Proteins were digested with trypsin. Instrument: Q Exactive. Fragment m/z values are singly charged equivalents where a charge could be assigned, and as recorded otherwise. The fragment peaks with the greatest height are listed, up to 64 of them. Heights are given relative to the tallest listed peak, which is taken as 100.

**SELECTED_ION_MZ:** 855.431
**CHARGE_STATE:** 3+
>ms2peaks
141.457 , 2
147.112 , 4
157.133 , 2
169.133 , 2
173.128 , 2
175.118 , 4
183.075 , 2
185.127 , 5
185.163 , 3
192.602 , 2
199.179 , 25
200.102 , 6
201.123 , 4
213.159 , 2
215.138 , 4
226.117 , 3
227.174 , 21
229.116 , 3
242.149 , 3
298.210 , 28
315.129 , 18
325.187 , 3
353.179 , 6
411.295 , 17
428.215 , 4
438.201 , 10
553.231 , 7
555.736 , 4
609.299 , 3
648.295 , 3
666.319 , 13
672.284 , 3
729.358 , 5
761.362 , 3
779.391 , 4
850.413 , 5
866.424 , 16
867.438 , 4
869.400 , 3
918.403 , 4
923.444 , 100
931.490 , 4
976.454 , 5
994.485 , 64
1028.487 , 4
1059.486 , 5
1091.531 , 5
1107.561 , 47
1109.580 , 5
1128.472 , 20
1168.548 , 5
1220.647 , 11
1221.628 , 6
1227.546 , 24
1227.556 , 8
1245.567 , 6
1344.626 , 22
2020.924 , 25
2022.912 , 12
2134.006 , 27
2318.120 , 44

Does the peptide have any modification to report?
No modification to report.

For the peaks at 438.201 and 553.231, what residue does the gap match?
The residue matching the gap of 115.030 is aspartate (D), residue mass 115.027.

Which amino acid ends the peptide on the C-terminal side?
K, lysine.

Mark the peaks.
m/z 147.112: y1 +K
m/z 438.201: y4 +SCT
m/z 553.231: y5 +D
m/z 666.319: y6 +L
m/z 779.391: y7 +L
m/z 866.424: y8 +S
m/z 923.444: y9 +G
m/z 994.485: y10 +A
m/z 1107.561: y11 +I
m/z 1220.647: y12 +I
m/z 200.102: b2 +AQ
m/z 315.129: b3 +D
m/z 428.215: b4 +I
m/z 1245.567: b13
m/z 1344.626: b14 +V
m/z 648.295: y6-H2O
m/z 931.490: y19-H2O^2
m/z 183.075: b2-NH3
m/z 1128.472: b12-H2O
m/z 1227.546: b13-H2O
m/z 157.133: internal IA-CO
m/z 173.128: internal SL-CO
m/z 185.127: internal IA
m/z 185.163: internal VI-CO
m/z 199.179: internal II-CO
m/z 201.123: internal SL
m/z 213.159: internal VI
m/z 227.174: internal II
m/z 229.116: internal DI
m/z 242.149: internal IAG
m/z 298.210: internal IIA

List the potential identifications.
AQDIEAGDGTTSVVIIAGSLLDSCTK
Reliability: 99%

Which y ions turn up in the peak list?
y1, y4, y5, y6, y7, y8, y9, y10, y11 and y12.

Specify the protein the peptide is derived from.
T-complex protein 1 subunit delta (CCT4, P50991), residues 97 to 122.

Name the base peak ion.
The signal at m/z 923.444 corresponds to y9, namely the last 9 residues (GSLLDSCTK), charge 1+.

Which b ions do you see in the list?
b2, b3, b4, b13 and b14.